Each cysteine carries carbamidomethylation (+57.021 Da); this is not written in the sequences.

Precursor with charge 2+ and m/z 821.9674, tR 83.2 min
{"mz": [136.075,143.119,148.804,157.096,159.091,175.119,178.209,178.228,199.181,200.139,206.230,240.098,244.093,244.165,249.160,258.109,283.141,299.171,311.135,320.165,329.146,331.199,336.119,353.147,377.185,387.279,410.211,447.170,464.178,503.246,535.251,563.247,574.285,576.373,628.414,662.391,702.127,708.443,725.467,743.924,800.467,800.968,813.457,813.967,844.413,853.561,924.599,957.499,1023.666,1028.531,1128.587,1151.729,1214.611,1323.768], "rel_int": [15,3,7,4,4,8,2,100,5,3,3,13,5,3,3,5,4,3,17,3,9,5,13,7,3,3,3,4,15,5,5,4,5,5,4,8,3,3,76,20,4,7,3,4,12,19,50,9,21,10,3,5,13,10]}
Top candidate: [Carbamyl]-IYGDQVAKPGAIIVR
Confidence in the match: fairly high
Competing matches: -
Modifications: carbamylation on the N-terminus; Chemical formula: C74H123N21O21; Precursor error: +0.0 ppm; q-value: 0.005; Measured neutral mass: 1641.920 Da
Assigned peaks:
m/z 175.119: y1 +R
m/z 628.414: y6
m/z 725.467: y7 +P
m/z 853.561: y8 +K
m/z 924.599: y9 +A
m/z 1023.666: y10 +V
m/z 1151.729: y11 +Q
m/z 576.373: y11(2+)
m/z 1323.768: y13 +GD
m/z 662.391: y13(2+)
m/z 743.924: y14(2+) +Y
m/z 157.096: b1 +[Carbamyl]-I
m/z 320.165: b2 +Y
m/z 377.185: b3 +G
m/z 708.443: y7-NH3
m/z 813.457: prec-NH3(2+)
m/z 200.139: int AK
m/z 244.093: int DQ
m/z 299.171: int QVA
m/z 336.119: int YGD
m/z 464.178: int YGDQ
m/z 136.075: Imm-Y

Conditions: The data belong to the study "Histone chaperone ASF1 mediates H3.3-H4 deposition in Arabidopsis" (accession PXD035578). This sample is of Arabidopsis thaliana origin. Recorded for this sample: strain: Col-0; method: IP-MS, 140 min gradient, Orbitrap. Proteolysis: trypsin. Precursor fragmentation: HCD.